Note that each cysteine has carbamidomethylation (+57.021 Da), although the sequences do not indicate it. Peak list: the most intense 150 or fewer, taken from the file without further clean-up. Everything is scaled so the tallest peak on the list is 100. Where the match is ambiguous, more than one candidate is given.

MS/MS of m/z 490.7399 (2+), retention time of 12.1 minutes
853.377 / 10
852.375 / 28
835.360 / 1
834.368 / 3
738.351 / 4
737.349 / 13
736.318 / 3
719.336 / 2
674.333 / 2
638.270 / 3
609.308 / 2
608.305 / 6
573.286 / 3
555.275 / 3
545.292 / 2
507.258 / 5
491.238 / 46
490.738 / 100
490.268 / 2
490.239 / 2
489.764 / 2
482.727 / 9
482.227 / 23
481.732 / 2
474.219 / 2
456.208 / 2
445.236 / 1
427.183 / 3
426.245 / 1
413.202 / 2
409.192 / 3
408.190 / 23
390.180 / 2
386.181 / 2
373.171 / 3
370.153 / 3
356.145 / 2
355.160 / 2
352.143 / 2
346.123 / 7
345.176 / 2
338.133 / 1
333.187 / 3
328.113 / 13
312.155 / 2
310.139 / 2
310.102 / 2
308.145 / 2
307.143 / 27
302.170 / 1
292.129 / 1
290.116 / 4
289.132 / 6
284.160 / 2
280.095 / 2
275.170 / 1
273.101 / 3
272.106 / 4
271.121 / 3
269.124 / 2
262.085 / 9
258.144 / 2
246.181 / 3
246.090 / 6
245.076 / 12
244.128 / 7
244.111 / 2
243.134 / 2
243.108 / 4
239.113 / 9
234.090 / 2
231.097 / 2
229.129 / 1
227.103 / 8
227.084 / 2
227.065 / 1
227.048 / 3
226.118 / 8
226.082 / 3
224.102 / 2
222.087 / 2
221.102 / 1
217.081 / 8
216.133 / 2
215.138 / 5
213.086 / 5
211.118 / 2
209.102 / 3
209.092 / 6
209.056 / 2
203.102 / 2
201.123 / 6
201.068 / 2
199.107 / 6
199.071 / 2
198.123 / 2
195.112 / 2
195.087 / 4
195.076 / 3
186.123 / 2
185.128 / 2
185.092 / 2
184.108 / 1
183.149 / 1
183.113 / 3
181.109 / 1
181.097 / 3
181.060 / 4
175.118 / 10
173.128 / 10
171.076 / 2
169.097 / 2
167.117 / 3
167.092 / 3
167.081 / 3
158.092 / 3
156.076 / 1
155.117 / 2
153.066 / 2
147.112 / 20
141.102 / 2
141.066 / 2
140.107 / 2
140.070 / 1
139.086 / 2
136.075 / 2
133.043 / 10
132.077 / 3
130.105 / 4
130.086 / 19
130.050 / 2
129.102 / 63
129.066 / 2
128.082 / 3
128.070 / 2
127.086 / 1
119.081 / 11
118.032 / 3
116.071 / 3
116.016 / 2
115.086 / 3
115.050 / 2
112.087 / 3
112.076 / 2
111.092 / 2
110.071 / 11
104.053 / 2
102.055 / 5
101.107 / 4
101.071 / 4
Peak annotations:
147.11 y(1) +K
307.14 y(2) +C
408.19 y(3) +T
507.26 y(4) +V
608.31 y(5) +T
737.35 y(6) +E
852.38 y(7) +D
244.13 b(2) +KD
373.17 b(3) +E
474.22 b(4) +T
573.29 b(5) +V
674.33 b(6) +T
834.37 b(7) +C
129.10 y(1)-H2O
130.09 y(1)-NH3
289.13 y(2)-H2O
290.12 y(2)-NH3
390.18 y(3)-H2O
719.34 y(6)-H2O
226.12 b(2)-H2O
227.10 b(2)-NH3
355.16 b(3)-H2O
356.15 b(3)-NH3
456.21 b(4)-H2O
555.28 b(5)-H2O
101.11 a(1)
216.13 a(2)
345.18 a(3)
545.29 a(5)
481.73 p-H2O^2
482.23 p-NH3^2
490.74 p^2
284.16 int. TVT-H2O
302.17 int. TVT
328.11 int. DET-H2O
346.12 int. DET
102.06 imm(E)
133.04 imm(C(cam))
130.11 y(1)-H2O iso1
308.15 y(2) iso1
409.19 y(3) iso1
482.73 p-NH3^2 iso1
491.24 p^2 iso1
609.31 y(5) iso1
738.35 y(6) iso1
853.38 y(7) iso1
Putative IDs:
1) KDETVTCK - near certain
Modifications: only the fixed ones
Chemical formula: C39H69N11O16S
Theoretical neutral mass: 979.4644 Da
Precursor mass error: +0.8 ppm
Intensity explained: 62%
Bonds covered: 7 of 7
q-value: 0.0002
Protein: Uncharacterized protein (Bma-dig-1, A0A4E9F4E4)
Observed mass: 979.465 Da

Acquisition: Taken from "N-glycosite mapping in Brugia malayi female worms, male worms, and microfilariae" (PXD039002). Organism of origin: Brugia malayi. Conditions of this sample: material: microfilariae; time: microfilariae; treatment: PNGase F deglycosylation in 18O water; extract: total tryptic peptides (no enrichment). The protease here was trypsin. The instrument was Q Exactive, and the fragmentation method was HCD.